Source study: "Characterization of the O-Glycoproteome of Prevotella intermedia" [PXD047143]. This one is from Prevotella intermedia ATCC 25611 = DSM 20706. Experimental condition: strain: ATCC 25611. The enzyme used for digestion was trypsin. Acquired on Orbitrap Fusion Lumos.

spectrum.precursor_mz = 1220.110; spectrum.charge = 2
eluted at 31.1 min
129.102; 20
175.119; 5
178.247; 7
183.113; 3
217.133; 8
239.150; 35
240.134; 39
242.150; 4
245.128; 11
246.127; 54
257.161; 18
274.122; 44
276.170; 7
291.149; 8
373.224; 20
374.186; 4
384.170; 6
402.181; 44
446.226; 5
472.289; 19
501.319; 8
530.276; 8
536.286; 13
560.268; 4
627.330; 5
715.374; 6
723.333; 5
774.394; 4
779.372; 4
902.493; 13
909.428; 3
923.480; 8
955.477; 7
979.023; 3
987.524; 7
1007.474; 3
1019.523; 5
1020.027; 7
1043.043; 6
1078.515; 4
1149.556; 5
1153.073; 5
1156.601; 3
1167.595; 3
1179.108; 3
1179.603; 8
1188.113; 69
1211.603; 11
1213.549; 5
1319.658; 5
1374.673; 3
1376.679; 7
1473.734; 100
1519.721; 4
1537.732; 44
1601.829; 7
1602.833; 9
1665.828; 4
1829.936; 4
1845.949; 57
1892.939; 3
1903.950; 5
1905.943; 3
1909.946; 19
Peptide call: C(cam)IQKPFKPGGIAAYEQDM(ox)LTR (confidence 99%)
Calculated monoisotopic mass: 2438.2086 Da; Intensity explained: 76%; Backbone bonds with an ion: 11 of 20; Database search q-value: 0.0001; Measured neutral mass: 2438.205 Da
Ions assigned: y1 175.119, internal GIA 242.150, a2 246.127, b2 274.122, y2 276.170, internal KPF 373.224, a3 374.186, b3-H2O 384.170, b3 402.181, y4-CH4SO 472.289, internal KPFK 501.319, b4 530.276, y4 536.286, b5 627.330, y6-CH4SO 715.374, b6 774.394, y6 779.372, b7 902.493, y17-CH4SO++ 923.480, y17++ 955.477, y18-CH4SO++ 987.524, y8-CH4SO 1007.474, y18++ 1019.523, y18++ iso1 1020.027, y9-CH4SO 1078.515, y10-CH4SO 1149.556, p-CH4SO++ 1188.113, p-NH3++ 1211.603, y10 1213.549, y12-CH4SO 1319.658, y13-CH4SO 1376.679, y14-CH4SO 1473.734, y14-H2O 1519.721, y14 1537.732, y15-CH4SO 1601.829, y15-CH4SO iso1 1602.833, y15 1665.828, y17-CH4SO 1845.949, b17 1903.950, y17 1909.946